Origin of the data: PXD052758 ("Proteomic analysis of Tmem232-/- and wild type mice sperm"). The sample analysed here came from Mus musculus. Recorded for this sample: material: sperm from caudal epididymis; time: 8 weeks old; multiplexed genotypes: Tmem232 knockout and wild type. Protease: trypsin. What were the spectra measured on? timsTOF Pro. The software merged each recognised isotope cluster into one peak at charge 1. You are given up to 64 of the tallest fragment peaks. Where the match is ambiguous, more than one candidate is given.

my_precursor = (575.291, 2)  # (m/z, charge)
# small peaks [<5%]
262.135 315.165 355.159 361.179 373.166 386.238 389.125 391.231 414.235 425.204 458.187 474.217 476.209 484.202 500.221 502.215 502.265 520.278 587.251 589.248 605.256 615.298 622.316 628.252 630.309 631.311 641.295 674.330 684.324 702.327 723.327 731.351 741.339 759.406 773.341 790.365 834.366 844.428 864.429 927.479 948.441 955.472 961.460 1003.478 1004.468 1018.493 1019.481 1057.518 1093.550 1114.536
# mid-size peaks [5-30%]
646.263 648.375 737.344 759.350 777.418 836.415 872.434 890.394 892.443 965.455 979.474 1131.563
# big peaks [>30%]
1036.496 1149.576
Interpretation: LGSDEKEIMK
Confidence: firm, 99%
Lower-ranked matches: none found
Formula: C48H84N12O18S
Backbone bonds with an ion: 9 of 9
From protein: Tubulointerstitial nephritis antigen-like (Tinagl1, Q99JR5)
Organism: Mus musculus
Precursor neutral mass: 1148.567 Da
Residues the ladder does not order: none
Fragment assignments: b(4)-H2O at 355.159; b(4) at 373.166; y(3) at 391.231; a(5) at 474.217; b(5)-H2O at 484.202; b(5) at 502.215; y(4)-H2O at 502.265; y(4) at 520.278; b(6) at 630.309; y(5) at 648.375; a(7) at 731.351; b(7)-H2O at 741.339; b(7) at 759.350; y(6)-H2O at 759.406; y(6) at 777.418; b(8) at 872.434; y(7) at 892.443; y(8)-H2O at 961.460; y(8) at 979.474; b(9) at 1003.478; y(9)-H2O at 1018.493; y(9)-NH3 at 1019.481; y(9) at 1036.496; prec at 1149.576